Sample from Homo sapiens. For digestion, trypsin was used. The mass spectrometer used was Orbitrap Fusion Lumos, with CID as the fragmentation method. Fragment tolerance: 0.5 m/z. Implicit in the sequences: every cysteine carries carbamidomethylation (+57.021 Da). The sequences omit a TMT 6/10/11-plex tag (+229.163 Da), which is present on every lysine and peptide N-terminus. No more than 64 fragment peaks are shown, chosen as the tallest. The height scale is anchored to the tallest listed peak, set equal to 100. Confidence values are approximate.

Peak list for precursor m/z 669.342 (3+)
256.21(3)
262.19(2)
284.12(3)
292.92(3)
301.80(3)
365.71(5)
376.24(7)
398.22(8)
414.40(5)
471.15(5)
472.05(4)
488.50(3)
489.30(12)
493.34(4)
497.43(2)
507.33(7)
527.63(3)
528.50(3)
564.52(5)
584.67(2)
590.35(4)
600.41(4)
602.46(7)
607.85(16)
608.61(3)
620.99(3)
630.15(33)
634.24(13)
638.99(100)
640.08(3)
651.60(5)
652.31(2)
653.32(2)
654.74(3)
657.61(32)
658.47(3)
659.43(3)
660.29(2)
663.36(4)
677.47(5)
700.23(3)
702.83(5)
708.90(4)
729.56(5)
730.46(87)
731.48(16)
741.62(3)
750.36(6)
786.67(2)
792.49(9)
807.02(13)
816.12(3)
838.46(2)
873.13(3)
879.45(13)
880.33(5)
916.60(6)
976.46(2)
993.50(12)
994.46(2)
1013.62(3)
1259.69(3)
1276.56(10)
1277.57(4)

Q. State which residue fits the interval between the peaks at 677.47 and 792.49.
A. The step is 115.02; aspartate (D) has residue mass 115.03 and matches it.

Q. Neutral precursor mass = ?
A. 2005.004 Da; that is (m/z − 1.00728) times 3.

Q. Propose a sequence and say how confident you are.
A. TGTLQPWNSDSTLNSR
Estimated confidence: confident, 99%
Close rivals: none in contention

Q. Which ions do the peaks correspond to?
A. 262.19 is y2, 376.24 is y3, 489.30 is y4 or b3, 497.43 is y9++, 564.52 is b8++, 602.46 is b4, 607.85 is b9++, 638.99 is y11++, 677.47 is y6, 702.83 is y12++, 708.90 is b11++, 730.46 is b5, 731.48 is b5 isotope, 792.49 is y7, 807.02 is b13-H2O++, 816.12 is b13++, 838.46 is y15++, 873.13 is b14++, 879.45 is y8, 880.33 is y8 isotope, 916.60 is b15++, 976.46 is y9-NH3, 993.50 is y9, 994.46 is y9 isotope, 1013.62 is b7, 1276.56 is y11, 1277.57 is y11 isotope